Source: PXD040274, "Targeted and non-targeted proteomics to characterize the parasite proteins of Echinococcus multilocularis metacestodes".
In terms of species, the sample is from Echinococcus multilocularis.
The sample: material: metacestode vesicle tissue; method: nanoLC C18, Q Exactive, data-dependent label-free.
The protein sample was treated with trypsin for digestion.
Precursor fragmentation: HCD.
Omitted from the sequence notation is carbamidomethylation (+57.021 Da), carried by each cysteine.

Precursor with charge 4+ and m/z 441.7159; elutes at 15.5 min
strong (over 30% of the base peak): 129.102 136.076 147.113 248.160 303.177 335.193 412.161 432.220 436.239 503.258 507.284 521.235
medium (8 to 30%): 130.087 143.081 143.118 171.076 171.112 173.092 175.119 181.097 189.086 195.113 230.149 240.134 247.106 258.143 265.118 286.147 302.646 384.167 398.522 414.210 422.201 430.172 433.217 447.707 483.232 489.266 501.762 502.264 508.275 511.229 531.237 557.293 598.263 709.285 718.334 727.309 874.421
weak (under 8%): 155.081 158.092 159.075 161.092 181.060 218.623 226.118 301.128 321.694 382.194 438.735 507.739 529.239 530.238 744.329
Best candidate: EYHVSEKGEPTATSTK
Assignment confidence: high
Mods: none | Chemical formula: C75H118N20O29 | Share of listed intensity explained: 61% | From protein: Phosphatase 2a inhibitor i2pp2a (EmuJ_000465500, A0A068XZ08) | Position in protein: 175-190 | Organism: Echinococcus multilocularis | Observed mass: 1762.834 Da | Stretches of unproven order: E1-H3, S5-E9, P10-T11
Peak labels:
ion	m/z
y1-H2O	129.10
y1-NH3	130.09
immonium Y	136.08
y1	147.11
internal TA-H2O	155.08
internal TS-CO	161.09
internal TS-H2O	171.08
internal TA	173.09
internal TS	189.09
y4++	218.62
y2-H2O	230.15
internal EK-H2O	240.13
y2	248.16
internal EK	258.14
a2	265.12
internal YH	301.13
y3	335.19
b3-H2O	412.16
b3	430.17
y4	436.24
y5-H2O	489.27
y10-NH3++	501.76
y10-NH3++ 13C	502.26
y5	507.28
b4-H2O	511.23
b9-H2O++	521.24
b4	529.24
b9++	530.24
b5-H2O	598.26
b6-H2O	727.31
y9-NH3	874.42